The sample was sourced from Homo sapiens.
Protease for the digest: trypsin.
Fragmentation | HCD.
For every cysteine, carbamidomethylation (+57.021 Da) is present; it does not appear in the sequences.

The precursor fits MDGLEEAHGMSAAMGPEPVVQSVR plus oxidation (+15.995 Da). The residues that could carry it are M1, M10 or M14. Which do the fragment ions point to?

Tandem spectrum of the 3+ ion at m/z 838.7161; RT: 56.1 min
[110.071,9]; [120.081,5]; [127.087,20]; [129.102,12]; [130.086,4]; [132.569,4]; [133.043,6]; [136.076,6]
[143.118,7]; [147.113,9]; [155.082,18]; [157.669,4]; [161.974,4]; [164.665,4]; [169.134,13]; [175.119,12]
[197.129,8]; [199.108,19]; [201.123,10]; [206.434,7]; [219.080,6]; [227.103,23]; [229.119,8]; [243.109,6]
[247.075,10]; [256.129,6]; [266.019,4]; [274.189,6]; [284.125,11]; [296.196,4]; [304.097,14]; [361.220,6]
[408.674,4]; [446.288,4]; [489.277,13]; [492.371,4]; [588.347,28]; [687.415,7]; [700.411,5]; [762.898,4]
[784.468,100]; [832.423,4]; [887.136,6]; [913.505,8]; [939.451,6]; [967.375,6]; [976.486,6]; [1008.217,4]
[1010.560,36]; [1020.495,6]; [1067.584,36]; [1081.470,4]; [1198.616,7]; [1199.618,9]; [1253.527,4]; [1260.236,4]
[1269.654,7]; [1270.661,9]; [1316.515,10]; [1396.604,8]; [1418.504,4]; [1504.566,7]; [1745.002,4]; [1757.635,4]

M10 fits y11 at 1198.616, y12 at 1269.654 and b13 at 1316.515; the alternative, M14, fails to. Modification at M10 explains b2 at 247.075 and b3 at 304.097; modification at M1 does not. MDGLEEAHGM(ox)SAAMGPEPVVQSVR, modified at M10.

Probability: 0.99
Interpreted peaks:
- 110.071: immonium H
- 127.087: int GP-CO
- 155.082: int GP
- 169.134: int PV-CO
- 175.119: y1
- 197.129: int PV
- 199.108: int PE-CO
- 219.080: a2
- 227.103: int PE
- 247.075: b2
- 274.189: y2
- 284.125: int GPE
- 296.196: int PVV
- 304.097: b3
- 361.220: y3
- 489.277: y4
- 588.347: y5
- 687.415: y6
- 784.468: y7
- 913.505: y8
- 1010.560: y9
- 1067.584: y10
- 1198.616: y11
- 1199.618: y11 iso1
- 1269.654: y12
- 1270.661: y12 iso1
- 1316.515: b13
- 1504.566: b15